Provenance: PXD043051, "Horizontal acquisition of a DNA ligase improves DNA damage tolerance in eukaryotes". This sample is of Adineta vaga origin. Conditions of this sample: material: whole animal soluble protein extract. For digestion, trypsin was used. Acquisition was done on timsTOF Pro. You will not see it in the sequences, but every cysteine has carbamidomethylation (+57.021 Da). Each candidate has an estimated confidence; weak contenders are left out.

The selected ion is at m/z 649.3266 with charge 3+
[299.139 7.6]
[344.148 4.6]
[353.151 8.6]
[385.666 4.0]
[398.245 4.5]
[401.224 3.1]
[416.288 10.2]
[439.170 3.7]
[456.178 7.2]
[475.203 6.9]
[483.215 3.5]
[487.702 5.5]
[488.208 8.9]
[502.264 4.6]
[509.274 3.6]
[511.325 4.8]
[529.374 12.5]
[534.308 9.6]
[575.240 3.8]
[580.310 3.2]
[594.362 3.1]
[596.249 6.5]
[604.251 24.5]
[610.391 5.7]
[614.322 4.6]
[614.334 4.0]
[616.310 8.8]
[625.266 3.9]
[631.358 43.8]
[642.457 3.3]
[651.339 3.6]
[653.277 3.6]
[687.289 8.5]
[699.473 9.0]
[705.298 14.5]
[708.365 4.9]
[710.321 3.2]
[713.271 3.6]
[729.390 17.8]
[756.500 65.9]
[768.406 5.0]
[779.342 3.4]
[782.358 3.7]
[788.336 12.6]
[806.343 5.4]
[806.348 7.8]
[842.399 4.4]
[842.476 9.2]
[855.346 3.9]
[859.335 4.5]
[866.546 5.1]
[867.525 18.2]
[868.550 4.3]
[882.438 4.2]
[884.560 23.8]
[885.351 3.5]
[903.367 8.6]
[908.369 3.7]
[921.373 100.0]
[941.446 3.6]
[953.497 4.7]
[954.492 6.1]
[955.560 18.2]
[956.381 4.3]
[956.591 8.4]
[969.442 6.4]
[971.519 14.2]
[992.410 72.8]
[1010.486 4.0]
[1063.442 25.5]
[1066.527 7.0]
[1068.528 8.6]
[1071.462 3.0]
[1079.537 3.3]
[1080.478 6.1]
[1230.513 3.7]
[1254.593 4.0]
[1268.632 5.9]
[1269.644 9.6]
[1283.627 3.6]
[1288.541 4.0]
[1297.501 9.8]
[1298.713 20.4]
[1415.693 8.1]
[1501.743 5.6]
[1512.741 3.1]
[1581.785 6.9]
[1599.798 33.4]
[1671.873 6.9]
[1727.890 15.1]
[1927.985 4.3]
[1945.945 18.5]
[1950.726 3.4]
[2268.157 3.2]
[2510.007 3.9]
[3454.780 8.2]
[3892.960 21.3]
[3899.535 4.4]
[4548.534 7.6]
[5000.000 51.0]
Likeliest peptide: SMKPSFSIDNAHPPYVR - high, 90%
Modifications: none
Calculated mass: 1944.9516 Da
Precursor error: +3.3 ppm
Bonds covered: 9 of 16
Explained peaks: 534.308: y4, 631.358: y5, 768.406: y6, 953.497: y8, 1068.528: y9, 1268.632: y11, 1415.693: y12, 708.365: y12(2+), 1599.798: y14, 1727.890: y15, 614.334: y5-NH3, 1581.785: y14-H2O
Probable co-eluting peptide: HAHEETTDAAQGGLLGLVK (3+), giving 416.288: y4, 475.203: b4, 529.374: y5, 604.251: b5, 642.457: y6, 705.298: b6, 756.500: y8, 806.343: b7, 884.560: y9, 921.373: b8, 992.410: b9, 1063.442: b10